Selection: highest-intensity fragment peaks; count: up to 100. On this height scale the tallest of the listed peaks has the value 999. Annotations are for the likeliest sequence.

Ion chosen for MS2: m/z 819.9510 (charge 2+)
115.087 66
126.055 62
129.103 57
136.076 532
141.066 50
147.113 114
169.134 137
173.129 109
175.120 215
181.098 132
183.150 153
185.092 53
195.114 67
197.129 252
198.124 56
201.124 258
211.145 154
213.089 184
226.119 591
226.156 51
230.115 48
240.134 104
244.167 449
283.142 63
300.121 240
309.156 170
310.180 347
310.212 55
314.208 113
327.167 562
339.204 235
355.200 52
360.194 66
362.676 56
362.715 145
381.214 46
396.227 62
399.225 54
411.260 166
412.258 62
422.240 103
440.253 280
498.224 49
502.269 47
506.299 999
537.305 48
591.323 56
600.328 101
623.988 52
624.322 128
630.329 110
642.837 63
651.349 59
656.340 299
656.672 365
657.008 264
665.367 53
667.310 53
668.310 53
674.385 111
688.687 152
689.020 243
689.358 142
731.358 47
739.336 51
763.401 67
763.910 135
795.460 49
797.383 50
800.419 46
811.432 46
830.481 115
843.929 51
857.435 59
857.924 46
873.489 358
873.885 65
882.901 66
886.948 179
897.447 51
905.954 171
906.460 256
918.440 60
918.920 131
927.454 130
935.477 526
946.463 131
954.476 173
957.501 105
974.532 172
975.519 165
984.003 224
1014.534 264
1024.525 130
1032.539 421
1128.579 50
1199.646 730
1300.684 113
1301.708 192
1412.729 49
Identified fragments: 1199.646 = y10, 327.167 = int PQT, 136.076 = immonium Y, 244.167 = y2, 873.489 = y7, 440.253 = b4, 339.204 = b3, 974.532 = y8, 309.156 = int PQT-18, 211.145 = b2, 183.150 = a2, 147.113 = y1, 1300.684 = y11, 630.329 = int PLQYQ, 957.501 = y8-17, 422.240 = b4-18, 600.328 = y10(2+), 763.401 = y13(2+), 412.258 = a4, 129.103 = y1-18, 591.323 = y10-18(2+), 665.367 = b6, 355.200 = y3-17, 226.156 = y2-18, 537.305 = b5, 502.269 = int PLQY, 811.432 = precursor-17(2+)
Call: LPQTPQTPLQYQPK
Assignment confidence: 99%
Competing matches: nothing close
Modified residues: none
Chemical formula: C75H119N19O22
Calculated monoisotopic mass: 1637.8777 Da
Protein: Uncharacterized protein (DDB_G0294587, Q1ZXP2)
Position in protein: 1033-1046
Neutral mass: 1637.887 Da
Stretches of unproven order: P8-Q12

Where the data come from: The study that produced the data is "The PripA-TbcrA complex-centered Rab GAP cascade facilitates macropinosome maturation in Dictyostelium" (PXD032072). The sample analysed here came from Dictyostelium discoideum. Proteins were digested with trypsin. Instrument = Q Exactive; fragmentation = HCD.